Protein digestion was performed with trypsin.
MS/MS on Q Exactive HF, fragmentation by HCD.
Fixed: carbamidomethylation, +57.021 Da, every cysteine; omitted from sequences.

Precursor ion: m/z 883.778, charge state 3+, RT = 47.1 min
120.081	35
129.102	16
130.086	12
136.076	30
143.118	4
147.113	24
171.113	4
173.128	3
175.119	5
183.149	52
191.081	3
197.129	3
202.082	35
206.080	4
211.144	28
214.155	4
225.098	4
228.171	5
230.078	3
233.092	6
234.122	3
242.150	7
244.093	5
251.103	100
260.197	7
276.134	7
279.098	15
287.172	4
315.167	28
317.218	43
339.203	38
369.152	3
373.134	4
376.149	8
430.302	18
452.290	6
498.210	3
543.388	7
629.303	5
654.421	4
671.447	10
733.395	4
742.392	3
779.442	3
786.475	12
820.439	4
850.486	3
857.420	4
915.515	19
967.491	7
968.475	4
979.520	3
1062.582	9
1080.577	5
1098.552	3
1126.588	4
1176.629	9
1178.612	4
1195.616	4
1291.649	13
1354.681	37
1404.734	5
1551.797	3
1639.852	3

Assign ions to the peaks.
Imm-F (120.081), y1-H2O (129.102), y1-NH3 (130.086), Imm-Y (136.076), int. IG-CO (143.118), y1 (147.113), int. IG (171.113), int. PL-CO (183.149), int. DN-CO (202.082), int. PL (211.144), int. LQ-CO (214.155), int. SH (225.098), int. DN (230.078), int. LQ (242.150), int. DQ (244.093), a2 (251.103), y2 (260.197), b2 (279.098), y3 (317.218), int. PLQ (339.203), int. GSHS (369.152), int. EDQ (373.134), b3 (376.149), y4 (430.302), int. PLQI (452.290), y5 (543.388), y6-NH3 (654.421), y6 (671.447), y7 (786.475), y8 (915.515), y9 (1062.582), y10 (1176.629), y11 (1291.649), y12 (1404.734), y13 (1551.797)

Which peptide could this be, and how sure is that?
  DYPLQIGSHSFIDNFEDQLIGLK [0.99]